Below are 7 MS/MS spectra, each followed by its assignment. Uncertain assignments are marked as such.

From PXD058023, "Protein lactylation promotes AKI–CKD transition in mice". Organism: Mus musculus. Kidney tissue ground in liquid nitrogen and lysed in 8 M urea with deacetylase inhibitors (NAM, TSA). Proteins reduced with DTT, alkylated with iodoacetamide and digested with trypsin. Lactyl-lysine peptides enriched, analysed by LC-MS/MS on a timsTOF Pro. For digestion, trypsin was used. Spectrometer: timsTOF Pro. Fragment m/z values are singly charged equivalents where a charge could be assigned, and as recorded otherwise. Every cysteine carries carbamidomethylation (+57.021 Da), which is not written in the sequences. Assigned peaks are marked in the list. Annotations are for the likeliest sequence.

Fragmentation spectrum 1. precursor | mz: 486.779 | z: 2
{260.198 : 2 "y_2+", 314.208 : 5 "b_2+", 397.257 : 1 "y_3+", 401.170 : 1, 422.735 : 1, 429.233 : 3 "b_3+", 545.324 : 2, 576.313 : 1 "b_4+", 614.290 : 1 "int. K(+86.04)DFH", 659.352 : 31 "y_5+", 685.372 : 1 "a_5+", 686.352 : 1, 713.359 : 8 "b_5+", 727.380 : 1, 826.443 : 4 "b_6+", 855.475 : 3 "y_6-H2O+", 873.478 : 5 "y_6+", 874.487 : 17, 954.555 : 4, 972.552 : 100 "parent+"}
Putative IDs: {"VK(+86.04)DFHLK": 0.90}
Formula: C46H73N11O12; Explained intensity: 86%; Bond coverage: 6 of 6; Source protein: Alanine aminotransferase 2 (Gpt2, Q8BGT5); Position in protein: 510-516

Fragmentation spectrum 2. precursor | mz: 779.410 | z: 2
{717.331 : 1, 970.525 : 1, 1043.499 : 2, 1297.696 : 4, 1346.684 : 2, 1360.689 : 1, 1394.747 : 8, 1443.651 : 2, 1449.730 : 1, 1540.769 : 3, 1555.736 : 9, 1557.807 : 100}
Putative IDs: unknown

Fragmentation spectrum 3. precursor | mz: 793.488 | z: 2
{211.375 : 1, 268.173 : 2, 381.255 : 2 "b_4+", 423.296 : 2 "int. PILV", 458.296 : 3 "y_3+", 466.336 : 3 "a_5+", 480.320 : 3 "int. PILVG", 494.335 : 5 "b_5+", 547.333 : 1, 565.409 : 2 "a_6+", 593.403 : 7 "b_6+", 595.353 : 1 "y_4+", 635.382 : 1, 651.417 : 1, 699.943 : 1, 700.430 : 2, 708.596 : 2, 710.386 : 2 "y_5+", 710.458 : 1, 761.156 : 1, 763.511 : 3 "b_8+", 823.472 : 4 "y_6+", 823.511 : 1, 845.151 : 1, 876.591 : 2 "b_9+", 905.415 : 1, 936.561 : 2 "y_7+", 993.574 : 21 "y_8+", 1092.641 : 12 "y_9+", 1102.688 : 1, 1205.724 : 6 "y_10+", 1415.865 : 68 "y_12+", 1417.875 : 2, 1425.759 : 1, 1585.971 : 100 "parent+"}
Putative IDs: {"GIPILVGLLDHPK(+86.04)K": 0.85}
Formula: C75H128N18O19; Explained intensity: 92%; Bond coverage: 9 of 13

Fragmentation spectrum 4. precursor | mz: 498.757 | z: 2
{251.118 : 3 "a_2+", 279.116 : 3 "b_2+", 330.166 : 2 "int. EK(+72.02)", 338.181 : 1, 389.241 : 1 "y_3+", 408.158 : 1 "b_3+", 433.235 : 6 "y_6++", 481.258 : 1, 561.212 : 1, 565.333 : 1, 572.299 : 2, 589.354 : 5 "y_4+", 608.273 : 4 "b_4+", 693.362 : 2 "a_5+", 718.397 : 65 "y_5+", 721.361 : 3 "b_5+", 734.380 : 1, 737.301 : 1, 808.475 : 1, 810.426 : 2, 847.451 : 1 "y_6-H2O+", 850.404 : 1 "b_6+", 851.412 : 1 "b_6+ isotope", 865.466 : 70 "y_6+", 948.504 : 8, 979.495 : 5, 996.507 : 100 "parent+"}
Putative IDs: {"MFEK(+72.02)LEK": 0.75}

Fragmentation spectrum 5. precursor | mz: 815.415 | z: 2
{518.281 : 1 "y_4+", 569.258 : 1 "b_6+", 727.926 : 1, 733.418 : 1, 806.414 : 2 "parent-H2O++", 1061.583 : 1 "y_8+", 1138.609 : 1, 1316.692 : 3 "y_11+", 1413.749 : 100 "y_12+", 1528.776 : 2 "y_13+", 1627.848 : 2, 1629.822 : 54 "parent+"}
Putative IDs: {"TDPPSADK(+86.04)TLLEEK": 0.35}

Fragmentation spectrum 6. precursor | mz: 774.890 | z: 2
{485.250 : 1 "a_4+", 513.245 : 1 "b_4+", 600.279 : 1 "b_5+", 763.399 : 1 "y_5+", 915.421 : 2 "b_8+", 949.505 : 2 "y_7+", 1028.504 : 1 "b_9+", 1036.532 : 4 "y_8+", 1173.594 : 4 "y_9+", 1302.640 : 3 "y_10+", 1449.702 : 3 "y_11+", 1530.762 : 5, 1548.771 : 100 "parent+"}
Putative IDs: {"VFEHSSVELK(+86.04)CK": 0.90}
Formula: C68H109N17O22S; Explained intensity: 96%; Bond coverage: 8 of 11; Source protein: S-formylglutathione hydrolase (Esd, Q9R0P3); Position in protein: 18-29

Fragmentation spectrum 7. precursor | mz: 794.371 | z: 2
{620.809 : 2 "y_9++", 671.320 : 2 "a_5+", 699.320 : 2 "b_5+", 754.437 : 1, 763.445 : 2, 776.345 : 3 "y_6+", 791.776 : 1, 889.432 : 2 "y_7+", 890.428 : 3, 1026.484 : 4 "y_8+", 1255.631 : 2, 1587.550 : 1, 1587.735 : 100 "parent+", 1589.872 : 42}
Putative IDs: {"SMEK(+86.04)HIEEDEVR": 0.40}